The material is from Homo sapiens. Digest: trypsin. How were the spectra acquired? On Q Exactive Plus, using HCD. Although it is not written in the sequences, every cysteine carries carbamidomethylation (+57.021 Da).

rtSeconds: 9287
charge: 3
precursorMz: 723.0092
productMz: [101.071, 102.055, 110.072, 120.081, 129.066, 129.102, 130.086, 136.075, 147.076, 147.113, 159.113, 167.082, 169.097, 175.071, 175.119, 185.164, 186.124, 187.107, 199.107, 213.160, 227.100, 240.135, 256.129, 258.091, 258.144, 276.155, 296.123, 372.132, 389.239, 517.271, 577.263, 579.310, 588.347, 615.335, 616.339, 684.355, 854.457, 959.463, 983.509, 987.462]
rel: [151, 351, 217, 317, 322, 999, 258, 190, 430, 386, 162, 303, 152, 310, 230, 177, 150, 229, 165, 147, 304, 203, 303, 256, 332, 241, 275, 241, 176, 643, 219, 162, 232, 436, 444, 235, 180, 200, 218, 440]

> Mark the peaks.
y1 at 147.11, y2 at 276.16, y3 at 389.24, y5 at 615.34, b2 at 175.07, b5 at 517.27, b6 at 616.34, b9 at 987.46, y1-18 at 129.10, y1-17 at 130.09, y2-18 at 258.14, y6-98 at 684.36, y8-98 at 854.46, y9-98 at 983.51, b3-18 at 256.13, a2 at 147.08, a6 at 588.35, internal SV-28 at 159.11, internal SV-18 at 169.10, internal SV at 187.11, internal PE-28 at 199.11, internal PE at 227.10, internal PC at 258.09, internal PCN at 372.13, imm E at 102.06

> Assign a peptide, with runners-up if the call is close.
SSVSRVPCNVEGIS[Phospho]PELEK [99%]

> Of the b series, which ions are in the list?
b2, b5, b6 and b9.

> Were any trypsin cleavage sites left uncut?
1, on the C-terminal side of R5.

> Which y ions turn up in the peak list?
y1, y2, y3 and y5.

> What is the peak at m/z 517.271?
It is b5 at m/z 517.271: the first 5 residues (SSVSR), charge 1+.